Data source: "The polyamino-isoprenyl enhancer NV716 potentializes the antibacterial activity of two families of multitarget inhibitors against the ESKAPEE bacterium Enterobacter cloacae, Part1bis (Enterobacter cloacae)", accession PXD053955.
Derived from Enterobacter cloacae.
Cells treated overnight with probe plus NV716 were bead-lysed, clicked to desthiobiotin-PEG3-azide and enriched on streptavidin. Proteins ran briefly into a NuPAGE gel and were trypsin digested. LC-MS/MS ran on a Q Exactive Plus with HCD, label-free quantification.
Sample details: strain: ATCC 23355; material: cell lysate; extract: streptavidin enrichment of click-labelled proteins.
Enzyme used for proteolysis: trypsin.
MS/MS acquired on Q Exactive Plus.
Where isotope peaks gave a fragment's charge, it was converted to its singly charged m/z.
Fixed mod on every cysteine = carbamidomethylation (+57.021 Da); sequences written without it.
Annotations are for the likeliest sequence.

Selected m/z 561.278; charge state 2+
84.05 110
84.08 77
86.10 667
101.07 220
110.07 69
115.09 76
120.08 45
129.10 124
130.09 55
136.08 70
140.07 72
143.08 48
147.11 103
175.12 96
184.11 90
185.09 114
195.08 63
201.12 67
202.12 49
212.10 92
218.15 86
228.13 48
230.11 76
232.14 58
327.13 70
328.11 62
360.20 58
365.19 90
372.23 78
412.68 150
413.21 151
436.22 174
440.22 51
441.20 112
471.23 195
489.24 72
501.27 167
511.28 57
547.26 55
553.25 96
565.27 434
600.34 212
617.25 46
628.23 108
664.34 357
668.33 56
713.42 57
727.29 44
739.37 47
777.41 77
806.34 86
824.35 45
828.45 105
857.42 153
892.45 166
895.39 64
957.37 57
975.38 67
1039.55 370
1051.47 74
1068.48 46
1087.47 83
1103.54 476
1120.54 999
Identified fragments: y1 +K at 147.11; y2 +A at 218.15; y3 +M(+15.99) at 365.19; y4 +A at 436.22; y5 +E at 565.27; y6 +V at 664.34; y7 +L at 777.41; y8 +D at 892.45; b2 +QT at 230.11; y1-H2O at 129.10; y1-NH3 at 130.09; y2-NH3 at 201.12; y4-CH4SO at 372.23; y5-CH4SO at 501.27; y5-H2O at 547.26; y6-CH4SO at 600.34; y7-CH4SO at 713.42; y8-CH4SO at 828.45; b2-H2O at 212.10; b3-H2O at 327.13; b3-NH3 at 328.11; b4-H2O at 440.22; b4-NH3 at 441.20; b6-H2O at 668.33; b7-H2O at 739.37; a1 at 101.07; a2 at 202.12; E-H2O immonium at 84.05; K-NH3 immonium at 84.08; L/I immonium at 86.10
Call: QTDLVEAM(+15.99)AK
Posterior probability: 0.99
Mods: oxidation on M8
Molecular formula: C46H80N12O18S
Monoisotopic mass: 1120.5434 Da
Matched intensity: 48%
Bonds covered: 8 of 9